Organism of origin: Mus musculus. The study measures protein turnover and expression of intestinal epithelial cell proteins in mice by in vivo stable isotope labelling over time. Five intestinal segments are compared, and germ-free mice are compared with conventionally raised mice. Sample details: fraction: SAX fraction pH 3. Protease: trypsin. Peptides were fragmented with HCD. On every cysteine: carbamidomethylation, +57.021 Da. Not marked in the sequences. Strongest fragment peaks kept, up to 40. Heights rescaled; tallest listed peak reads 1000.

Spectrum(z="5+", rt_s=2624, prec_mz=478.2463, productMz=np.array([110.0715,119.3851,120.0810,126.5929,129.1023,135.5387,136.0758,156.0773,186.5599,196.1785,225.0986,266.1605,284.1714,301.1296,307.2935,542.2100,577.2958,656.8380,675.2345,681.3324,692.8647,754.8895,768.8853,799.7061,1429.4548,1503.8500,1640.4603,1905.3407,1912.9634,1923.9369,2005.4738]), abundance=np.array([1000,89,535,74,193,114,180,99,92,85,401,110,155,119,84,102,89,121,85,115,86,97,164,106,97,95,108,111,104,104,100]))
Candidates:
1) SHHSLDRRELSFAAVSFYHK: low, 60%
2) anything else: low, 40%
Annotation: 110.0715 = imm. H, 120.0810 = imm. F, 225.0986 = b2, 129.1023 = y1-H2O, 136.0758 = imm. Y, 768.8853 = b13^2, 284.1714 = y2, 301.1296 = int. YH, 681.3324 = y5, 266.1605 = y2-H2O, 1923.9369 = b17-NH3